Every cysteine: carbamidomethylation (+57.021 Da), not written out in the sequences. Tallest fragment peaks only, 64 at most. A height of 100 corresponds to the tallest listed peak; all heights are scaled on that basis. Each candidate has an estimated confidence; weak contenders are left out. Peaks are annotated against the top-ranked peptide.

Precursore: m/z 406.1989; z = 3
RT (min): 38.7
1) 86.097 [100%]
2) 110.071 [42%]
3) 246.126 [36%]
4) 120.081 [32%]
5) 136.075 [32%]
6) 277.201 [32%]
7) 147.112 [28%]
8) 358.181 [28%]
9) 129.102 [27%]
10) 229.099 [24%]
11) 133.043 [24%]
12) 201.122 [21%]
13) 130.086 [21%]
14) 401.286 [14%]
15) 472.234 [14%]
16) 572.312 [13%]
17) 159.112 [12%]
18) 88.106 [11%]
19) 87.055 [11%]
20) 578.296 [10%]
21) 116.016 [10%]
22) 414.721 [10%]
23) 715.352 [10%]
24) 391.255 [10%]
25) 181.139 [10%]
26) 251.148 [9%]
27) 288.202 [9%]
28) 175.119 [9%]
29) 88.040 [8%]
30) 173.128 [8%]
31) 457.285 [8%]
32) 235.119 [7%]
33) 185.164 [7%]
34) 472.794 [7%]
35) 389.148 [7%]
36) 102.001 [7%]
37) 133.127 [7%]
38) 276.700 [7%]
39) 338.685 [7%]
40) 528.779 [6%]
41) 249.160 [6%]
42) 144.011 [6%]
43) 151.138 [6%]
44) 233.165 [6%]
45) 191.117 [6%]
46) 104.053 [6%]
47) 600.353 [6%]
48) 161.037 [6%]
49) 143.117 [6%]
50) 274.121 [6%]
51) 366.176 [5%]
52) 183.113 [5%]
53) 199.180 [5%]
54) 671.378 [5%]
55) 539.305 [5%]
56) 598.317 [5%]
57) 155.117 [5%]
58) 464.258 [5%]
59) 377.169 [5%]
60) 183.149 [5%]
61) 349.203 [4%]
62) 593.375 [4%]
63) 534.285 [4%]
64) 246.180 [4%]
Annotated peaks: [(86.097, "imm L/I"), (87.055, "imm N"), (88.040, "imm D"), (104.053, "imm M"), (110.071, "imm H"), (129.102, "y1-H2O"), (130.086, "y1-NH3"), (133.043, "a1"), (147.112, "y1"), (246.126, "a2"), (246.180, "y2"), (251.148, "internal IH"), (274.121, "b2"), (358.181, "y6++"), (366.176, "internal DIH"), (377.169, "b6++"), (389.148, "b3"), (414.721, "y7++"), (464.258, "y4"), (472.234, "y8++"), (528.779, "y9++"), (578.296, "y5"), (715.352, "y6")]
Best hit: CLDIHNMSVK
Estimated confidence: secure, 99%
Modifications: only the fixed ones | Elemental formula: C50H85N15O16S2 | Matched intensity: 51% | Cleavages seen: 8 of 9 | Organism: Homo sapiens | Neutral mass: 1215.575 Da

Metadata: The analysed material came from Homo sapiens. The sample: strain: HCA2-hTert; material: primary fibroblasts; genotype: ATG5 knockout; treatment: heavy SILAC labeling (13C6 Arg, 13C6 Lys); time: 4 days of labeling; medium: SILAC MEM with 15% dialyzed FBS; setting: confluent quiescent culture; fraction: 4. Precursors were fragmented using HCD.